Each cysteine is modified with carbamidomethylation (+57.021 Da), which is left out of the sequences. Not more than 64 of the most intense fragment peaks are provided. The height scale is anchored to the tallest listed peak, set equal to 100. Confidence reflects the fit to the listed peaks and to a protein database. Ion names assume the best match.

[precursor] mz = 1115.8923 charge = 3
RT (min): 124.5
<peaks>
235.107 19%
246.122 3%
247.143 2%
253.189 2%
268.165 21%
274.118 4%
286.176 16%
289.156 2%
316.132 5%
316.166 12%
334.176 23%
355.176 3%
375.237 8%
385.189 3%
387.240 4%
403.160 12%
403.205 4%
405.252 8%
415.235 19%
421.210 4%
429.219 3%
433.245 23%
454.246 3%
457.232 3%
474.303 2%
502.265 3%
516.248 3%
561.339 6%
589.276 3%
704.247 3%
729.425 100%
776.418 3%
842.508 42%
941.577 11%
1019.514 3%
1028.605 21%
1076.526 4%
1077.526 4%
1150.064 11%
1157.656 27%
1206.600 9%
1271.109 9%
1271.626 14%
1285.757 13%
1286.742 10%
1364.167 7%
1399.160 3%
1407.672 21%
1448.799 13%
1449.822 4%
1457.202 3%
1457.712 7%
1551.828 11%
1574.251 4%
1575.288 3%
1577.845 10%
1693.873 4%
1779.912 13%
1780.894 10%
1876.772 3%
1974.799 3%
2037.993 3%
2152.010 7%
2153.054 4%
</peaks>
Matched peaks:
375.237	y3 +TVR
474.303	y4 +V
561.339	y5 +S
729.425	y7 +PA
842.508	y8 +L
941.577	y9 +V
1028.605	y10 +S
1157.656	y11 +E
1285.757	y12 +K
1448.799	y13 +Y
1577.845	y14 +E
1779.912	y16 +SD
2152.010	y19 +DEQ
1076.526	y19++
1150.064	y20++ +F
1206.600	y21++ +L
1271.109	y22++ +E
1364.167	y23++ +W
1407.672	y24++ +S
1457.202	y25++ +V
1574.251	y27++ +SF
286.176	b3 +VVS
433.245	b4 +F
1399.160	y24-NH3++
268.165	b3-H2O
415.235	b4-H2O
405.252	a4
235.107	int SF
246.122	int SW-CO
247.143	int FV
274.118	int SW
316.132	int WE
316.166	int VSF-H2O
334.176	int VSF
403.160	int SWE
421.210	int EYK
516.248	int SWEL
1457.712	y25++ isotope
Matches:
* VVSFVSWELFDEQSDEYKESVLPASVTVR [confident, 99%]
Modifications: none
Elemental formula: C152H229N35O50
Calculated monoisotopic mass: 3344.6453 Da
Error: +2.9 ppm
Matched intensity: 82%
Taxon: Glycine max
Residues whose order the peaks leave open: D11-Q13, S14-D15, P23-A24, T27-R29

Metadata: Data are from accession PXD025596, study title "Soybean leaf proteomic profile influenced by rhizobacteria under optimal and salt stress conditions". organism=Glycine max. Protein cleavage by trypsin. Instrument for these spectra: Q Exactive HF.